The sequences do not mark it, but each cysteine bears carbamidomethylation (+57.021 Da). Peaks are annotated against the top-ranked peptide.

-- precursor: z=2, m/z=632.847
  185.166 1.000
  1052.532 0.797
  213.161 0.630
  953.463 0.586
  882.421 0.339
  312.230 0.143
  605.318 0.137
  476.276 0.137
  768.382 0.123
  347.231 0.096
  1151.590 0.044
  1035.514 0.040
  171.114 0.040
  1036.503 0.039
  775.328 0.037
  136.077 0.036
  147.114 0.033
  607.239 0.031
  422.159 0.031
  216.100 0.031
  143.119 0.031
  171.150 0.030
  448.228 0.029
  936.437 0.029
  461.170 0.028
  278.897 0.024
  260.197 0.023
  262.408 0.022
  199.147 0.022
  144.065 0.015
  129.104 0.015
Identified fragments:
m/z 147.114: y1 +K
m/z 260.197: y2 +I
m/z 347.231: y3 +S
m/z 476.276: y4 +E
m/z 605.318: y5 +E
m/z 768.382: y6 +Y
m/z 882.421: y7 +N
m/z 953.463: y8 +A
m/z 1052.532: y9 +V
m/z 213.161: b2 +IV
m/z 312.230: b3 +V
m/z 129.104: y1-H2O
m/z 936.437: y8-NH3
m/z 1035.514: y9-NH3
m/z 185.166: a2
m/z 143.119: int VA-CO
m/z 171.114: int VA
m/z 171.150: int VV-CO
m/z 199.147: int VV
m/z 422.159: int YEE
m/z 136.077: imm(Y)
Best match: IVVANYEESIK
ID confidence: secure, 99%
Close rivals: n/a
Chemical formula: C57H93N13O19; Theoretical neutral mass: 1263.6711 Da; Share of listed intensity explained: 93%; Protein match: 4-hydroxyphenylpyruvate dioxygenase (HPD, P32754); Location: 227-237; Neutral mass: 1263.679 Da; Order not shown by the fragments: I1-V2

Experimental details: The sample derives from Homo sapiens. These are HCD spectra.